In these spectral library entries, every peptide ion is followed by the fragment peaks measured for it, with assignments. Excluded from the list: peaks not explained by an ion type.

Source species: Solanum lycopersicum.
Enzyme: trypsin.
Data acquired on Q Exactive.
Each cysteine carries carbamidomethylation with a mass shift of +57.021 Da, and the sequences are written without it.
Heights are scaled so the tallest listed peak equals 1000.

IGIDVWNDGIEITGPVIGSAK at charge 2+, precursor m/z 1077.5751
<pre>
- 147.112|128 "y1"
- 159.092|164 "W immonium"
- 171.113|129 "b2"
- 229.116|93 "int ID"
- 286.140|383 "int GID"
- 357.215|191 "int VIGS"
- 362.204|677 "y4"
- 385.208|610 "int GIDV"
- 399.223|628 "b4"
- 470.295|177 "a5"
- 475.286|179 "y5"
- 498.291|119 "b5"
- 671.413|491 "y7"
- 684.363|126 "b6"
- 728.432|1000 "y8"
- 829.481|845 "y9"
- 913.442|146 "b8"
- 942.557|404 "y10"
- 1071.593|763 "y11"
- 1184.702|150 "y12"
- 1241.717|720 "y13"
- 1356.730|326 "y14"
- 1470.779|528 "y15"
- 1656.875|566 "y16"
- 1657.878|637 "y16 iso1"
</pre>
Match probability: 0.98